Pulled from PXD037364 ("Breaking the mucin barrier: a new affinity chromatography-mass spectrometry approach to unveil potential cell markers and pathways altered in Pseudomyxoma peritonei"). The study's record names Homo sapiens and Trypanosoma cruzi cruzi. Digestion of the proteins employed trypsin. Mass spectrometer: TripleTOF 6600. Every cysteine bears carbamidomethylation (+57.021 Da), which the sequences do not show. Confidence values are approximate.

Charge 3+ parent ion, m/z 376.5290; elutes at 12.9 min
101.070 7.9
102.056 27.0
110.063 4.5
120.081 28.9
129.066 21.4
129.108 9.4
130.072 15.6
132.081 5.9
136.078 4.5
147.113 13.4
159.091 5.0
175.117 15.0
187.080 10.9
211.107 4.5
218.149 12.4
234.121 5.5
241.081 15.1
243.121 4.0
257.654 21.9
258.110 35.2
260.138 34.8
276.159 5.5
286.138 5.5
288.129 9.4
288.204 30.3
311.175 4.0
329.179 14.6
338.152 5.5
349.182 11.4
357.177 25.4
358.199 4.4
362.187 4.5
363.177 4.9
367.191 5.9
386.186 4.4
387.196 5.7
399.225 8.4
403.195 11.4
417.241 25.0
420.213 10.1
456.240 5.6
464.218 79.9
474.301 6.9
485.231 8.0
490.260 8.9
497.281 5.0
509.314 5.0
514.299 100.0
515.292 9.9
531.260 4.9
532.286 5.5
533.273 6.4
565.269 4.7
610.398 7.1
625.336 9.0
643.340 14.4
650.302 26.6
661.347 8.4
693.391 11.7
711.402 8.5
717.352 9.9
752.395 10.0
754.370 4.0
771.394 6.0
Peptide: AGEVQEPELR, probability 99%
Mass error: +2.9 ppm | Intensity explained: 42% | Observed mass: 1126.565 Da
Fragment matches:
175.12,y1
288.20,y2
417.24,y3
514.30,y4
257.65,y4^2
643.34,y5
771.39,y6
129.07,b2
258.11,b3
357.18,b4
485.23,b5
497.28,y4-NH3
625.34,y5-H2O
754.37,y6-NH3
101.07,a2
286.14,int GEV
102.06,Imm-E